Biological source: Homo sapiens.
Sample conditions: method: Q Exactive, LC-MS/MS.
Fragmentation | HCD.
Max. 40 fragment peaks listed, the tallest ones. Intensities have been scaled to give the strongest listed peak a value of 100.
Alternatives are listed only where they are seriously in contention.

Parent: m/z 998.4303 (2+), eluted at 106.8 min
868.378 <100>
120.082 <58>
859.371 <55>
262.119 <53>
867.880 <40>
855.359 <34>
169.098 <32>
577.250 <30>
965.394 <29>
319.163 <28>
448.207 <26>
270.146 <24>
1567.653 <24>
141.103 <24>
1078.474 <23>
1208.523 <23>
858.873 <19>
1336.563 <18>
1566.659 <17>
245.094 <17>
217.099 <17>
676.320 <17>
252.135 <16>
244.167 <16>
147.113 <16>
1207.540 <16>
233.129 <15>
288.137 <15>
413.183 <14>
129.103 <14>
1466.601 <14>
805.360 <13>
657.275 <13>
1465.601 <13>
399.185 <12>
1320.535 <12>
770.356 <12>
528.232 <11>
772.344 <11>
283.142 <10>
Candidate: FNPATEEELC[+57.0215]Q[+0.9840]VEEGDK
How sure: 90%
Modifications: carbamidomethylation on C10 and deamidation on Q11
Calculated monoisotopic mass: 1994.8415 Da
Precursor error: +2.3 ppm
Explained intensity: 72%
Taxon: Homo sapiens
Order not shown by the fragments: F1-N2, P3-A4, G15-D16
Labelled peaks: F immonium at 120.08 | y_15-17^2+ at 859.37 | b_2 at 262.12 | y_15^2+ at 867.88 | internal PA at 169.10 | y_5 at 577.25 | y_8 at 965.39 | y_3 at 319.16 | y_4 at 448.21 | internal PAT at 270.15 | y_13 isotope at 1567.65 | internal PA-28 at 141.10 | y_9 at 1078.47 | y_15-18^2+ at 858.87 | y_11 at 1336.56 | y_13 at 1566.66 | b_2-17 at 245.09 | y_6 at 676.32 | internal PAT-18 at 252.14 | y_1 at 147.11 | b_4-17 at 413.18 | y_1-18 at 129.10 | y_12 isotope at 1466.60 | y_7 at 805.36 | internal PATEEE at 657.28 | y_12 at 1465.60 | b_11 at 1320.54 | internal PATEE at 528.23 | internal NPA at 283.14